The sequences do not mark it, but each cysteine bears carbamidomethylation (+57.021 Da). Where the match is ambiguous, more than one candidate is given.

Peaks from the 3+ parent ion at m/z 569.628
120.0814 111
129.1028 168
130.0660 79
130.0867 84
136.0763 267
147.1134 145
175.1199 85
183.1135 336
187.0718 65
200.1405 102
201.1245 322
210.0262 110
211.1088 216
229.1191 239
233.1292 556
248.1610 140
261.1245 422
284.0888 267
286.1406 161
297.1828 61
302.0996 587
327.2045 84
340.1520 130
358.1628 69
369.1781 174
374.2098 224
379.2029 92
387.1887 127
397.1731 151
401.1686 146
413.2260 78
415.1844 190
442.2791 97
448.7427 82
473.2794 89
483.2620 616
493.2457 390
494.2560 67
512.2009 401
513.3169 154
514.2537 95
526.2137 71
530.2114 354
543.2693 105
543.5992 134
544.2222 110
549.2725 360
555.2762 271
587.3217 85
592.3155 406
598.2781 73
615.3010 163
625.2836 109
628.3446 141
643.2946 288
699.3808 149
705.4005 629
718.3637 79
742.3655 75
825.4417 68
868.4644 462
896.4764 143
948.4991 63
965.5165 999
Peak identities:
mz,ion
147.1134,y1
248.1610,y2
379.2029,y3
493.2457,y4
592.3155,y5
705.4005,y6
868.4644,y7
965.5165,y8
483.2620,y8++
229.1191,b2
358.1628,b3
415.1844,b4
530.2114,b5
643.2946,b6
742.3655,b7
129.1028,y1-H2O
130.0867,y1-NH3
948.4991,y8-NH3
211.1088,b2-H2O
340.1520,b3-H2O
397.1731,b4-H2O
512.2009,b5-H2O
625.2836,b6-H2O
201.1245,a2
387.1887,a4
615.3010,a6
187.0718,internal-EG
233.1292,internal-PY-CO
261.1245,internal-PY
284.0888,internal-EGD-H2O
286.1406,internal-VEG
302.0996,internal-EGD
327.2045,internal-LVN
374.2098,internal-PYL
401.1686,internal-VEGD
473.2794,internal-IVPY
587.3217,internal-PYLVN
718.3637,internal-PYLVNM
136.0763,imm. Y
Top hit: EVEGDIVPYLVNMTK
Confidence: 99%
Theoretical neutral mass: 1705.8597 Da; Share of listed intensity explained: 76%; Residues the ladder does not order: E1-V2
Probably mixed in: RPGWSLQALADAPLGR (3+), giving y1 175.1199, y4 442.2791, y5 513.3169, y6 628.3446, y7 699.3808, b7 825.4417, b8 896.4764

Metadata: The protease used was trypsin. Mass spectrometer: Q Exactive.